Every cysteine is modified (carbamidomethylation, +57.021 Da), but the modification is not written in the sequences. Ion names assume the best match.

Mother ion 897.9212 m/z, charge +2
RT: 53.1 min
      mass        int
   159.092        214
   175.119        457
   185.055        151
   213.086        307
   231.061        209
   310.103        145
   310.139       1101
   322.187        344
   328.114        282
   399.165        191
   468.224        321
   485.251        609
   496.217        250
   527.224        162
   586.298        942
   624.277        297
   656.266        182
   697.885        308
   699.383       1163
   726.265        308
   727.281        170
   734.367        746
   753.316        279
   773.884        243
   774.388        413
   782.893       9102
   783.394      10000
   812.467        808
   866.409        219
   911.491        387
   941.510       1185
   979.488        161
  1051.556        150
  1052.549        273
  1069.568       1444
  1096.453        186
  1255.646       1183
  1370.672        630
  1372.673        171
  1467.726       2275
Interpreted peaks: y1 +R = 175.119; y2 +F = 322.187; y3 +Y = 485.251; y4 +T = 586.298; y5 +L = 699.383; y6 +I = 812.467; y7 +E = 941.510; y8 +Q = 1069.568; y9 +W = 1255.646; y10 +D = 1370.672; y11 +P = 1467.726; y11++ = 734.367; y12++ +P = 782.893; b2 +DD = 231.061; b3 +P = 328.114; b9 = 1096.453; y3-NH3 = 468.224; y8-H2O = 1051.556; y8-NH3 = 1052.549; y12-H2O++ = 773.884; y12-NH3++ = 774.388; b3-H2O = 310.103; internal DP = 213.086; internal DPP = 310.139; internal PDW = 399.165; internal PPDW = 496.217; internal PDWQ = 527.224; internal PPDWQ = 624.277; internal PDWQE = 656.266; internal PPDWQE = 753.316; immonium W = 159.092; y12++ iso1 = 783.394
Shortlist:
1) DDPPDWQEILTYFR (prob. 0.99)
Formula: C83H115N19O26
Theoretical neutral mass: 1793.8261 Da
Bonds covered: 12 of 13
Protein: ATP-binding cassette sub-family E member 1 (ABCE1, P61221)
Location: 135-148
Protein's organism: Homo sapiens
Neutral mass: 1793.828 Da
Residues the ladder does not order: none

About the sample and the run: Source organism: Homo sapiens. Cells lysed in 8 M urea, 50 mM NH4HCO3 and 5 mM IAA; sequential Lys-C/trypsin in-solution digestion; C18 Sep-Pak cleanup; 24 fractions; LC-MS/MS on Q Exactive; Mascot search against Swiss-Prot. The sample: run type: fraction series; strain: Hep3B; material: cells; health: hepatocellular carcinoma; method: Q Exactive, data-dependent LC-MS/MS; fraction: fraction 12. Frag. method: HCD.